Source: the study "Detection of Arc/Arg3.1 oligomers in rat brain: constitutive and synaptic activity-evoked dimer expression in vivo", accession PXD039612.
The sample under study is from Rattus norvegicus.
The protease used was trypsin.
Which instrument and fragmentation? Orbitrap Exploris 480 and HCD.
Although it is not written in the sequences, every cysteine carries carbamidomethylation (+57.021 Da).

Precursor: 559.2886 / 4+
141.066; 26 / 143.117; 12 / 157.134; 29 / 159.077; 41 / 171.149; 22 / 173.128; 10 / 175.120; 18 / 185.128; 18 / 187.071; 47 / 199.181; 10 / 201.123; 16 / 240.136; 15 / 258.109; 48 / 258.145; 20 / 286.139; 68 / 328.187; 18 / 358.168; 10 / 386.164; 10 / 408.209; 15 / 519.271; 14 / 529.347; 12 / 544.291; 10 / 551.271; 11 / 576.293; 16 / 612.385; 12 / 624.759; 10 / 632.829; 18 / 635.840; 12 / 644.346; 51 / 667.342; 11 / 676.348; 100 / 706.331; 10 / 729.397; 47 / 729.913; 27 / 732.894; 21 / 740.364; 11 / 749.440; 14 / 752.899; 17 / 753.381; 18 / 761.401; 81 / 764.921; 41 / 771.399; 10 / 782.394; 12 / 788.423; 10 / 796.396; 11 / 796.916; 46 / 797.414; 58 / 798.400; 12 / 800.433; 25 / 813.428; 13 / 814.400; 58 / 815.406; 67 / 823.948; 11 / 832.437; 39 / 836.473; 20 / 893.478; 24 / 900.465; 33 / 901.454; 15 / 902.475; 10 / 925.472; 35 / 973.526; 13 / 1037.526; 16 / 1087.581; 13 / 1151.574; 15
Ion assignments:
m/z 175.120: y1
m/z 529.347: y4
m/z 813.428: y6
m/z 900.465: y7
m/z 1037.526: y8
m/z 519.271: y8++
m/z 1151.574: y9
m/z 576.293: y9++
m/z 632.829: y10++
m/z 676.348: y11++
m/z 732.894: y12++
m/z 761.401: y13++
m/z 796.916: y14++
m/z 832.437: y15++
m/z 925.472: y17++
m/z 187.071: b2
m/z 286.139: b3
m/z 612.385: y5-CH4SO
m/z 749.440: y6-CH4SO
m/z 836.473: y7-CH4SO
m/z 973.526: y8-CH4SO
m/z 1087.581: y9-CH4SO
m/z 544.291: y9-CH4SO++
m/z 644.346: y11-CH4SO++
m/z 667.342: y11-H2O++
m/z 752.899: y13-NH3++
m/z 764.921: y14-CH4SO++
m/z 800.433: y15-CH4SO++
m/z 159.077: a2
m/z 258.145: a3
m/z 173.128: int(IS-CO)
m/z 201.123: int(IS)
m/z 258.109: int(GEA)
m/z 797.414: y14++ M+1
Call: ADVVGEAAGISINHSHM(ox)LLQR, 0.99
Chemical formula: C94H156N30O31S
Monoisotopic mass: 2233.1273 Da
Error: -0.9 ppm
Intensity explained: 64%
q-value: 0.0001
Protein match: BTB/POZ domain-containing protein 17 (Btbd17, A6HKJ0)
Protein positions: 61-81
Residues the ladder does not order: A1-D2, G5-E6, H16-M17, L18-Q20